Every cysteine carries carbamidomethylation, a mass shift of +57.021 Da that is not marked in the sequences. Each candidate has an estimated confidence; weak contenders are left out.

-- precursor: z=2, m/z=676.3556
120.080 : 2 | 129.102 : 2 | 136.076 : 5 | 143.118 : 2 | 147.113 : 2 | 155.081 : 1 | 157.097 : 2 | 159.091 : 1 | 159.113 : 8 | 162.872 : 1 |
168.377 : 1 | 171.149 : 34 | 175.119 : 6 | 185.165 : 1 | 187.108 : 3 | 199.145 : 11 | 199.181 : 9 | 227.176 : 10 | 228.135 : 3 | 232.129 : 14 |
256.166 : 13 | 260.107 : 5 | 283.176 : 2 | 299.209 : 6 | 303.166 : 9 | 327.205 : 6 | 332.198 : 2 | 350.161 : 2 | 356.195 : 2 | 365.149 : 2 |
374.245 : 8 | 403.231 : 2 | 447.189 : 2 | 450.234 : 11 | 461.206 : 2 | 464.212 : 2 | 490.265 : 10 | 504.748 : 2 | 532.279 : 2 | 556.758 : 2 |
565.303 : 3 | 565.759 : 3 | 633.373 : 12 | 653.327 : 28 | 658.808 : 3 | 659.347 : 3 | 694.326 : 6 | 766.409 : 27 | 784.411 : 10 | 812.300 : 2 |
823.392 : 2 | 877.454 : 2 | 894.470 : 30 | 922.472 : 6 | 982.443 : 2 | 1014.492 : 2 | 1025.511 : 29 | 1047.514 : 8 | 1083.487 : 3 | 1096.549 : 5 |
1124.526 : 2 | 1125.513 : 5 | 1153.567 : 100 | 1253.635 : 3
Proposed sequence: VVGAMQLYSVER
Match probability: 99%
Modified residues: none
Molecular formula: C59H98N16O18S
Mass error: +0.1 ppm
Share of listed intensity explained: 67%
Cleavages seen: 9 of 11
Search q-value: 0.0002
Order taken from the database: V10-E11
Labelled peaks:
mz,ion
129.102,int VG-CO
136.076,imm Y
157.097,int VG
159.113,int SV-CO
171.149,a2
175.119,y1
187.108,int SV
199.145,b2
228.135,int VGA
256.166,b3
260.107,int MQ
299.209,a4
327.205,b4
403.231,y3
490.265,y4
504.748,y8-NH3^2+
653.327,y5
766.409,y6
877.454,y7-NH3
894.470,y7
1025.511,y8
1096.549,y9
1153.567,y10

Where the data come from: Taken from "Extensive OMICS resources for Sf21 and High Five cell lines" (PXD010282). The study's record names Spodoptera frugiperda and Trichoplusia ni. Conditions of this sample: strain: High Five; material: cells; extract: tryptic peptides, high pH reversed-phase prefractionated; method: MaxQuant Andromeda peak list, HCD FTMS. Digested with trypsin. Multiply charged fragments may be listed at their singly charged m/z, since the data were charge-deconvoluted.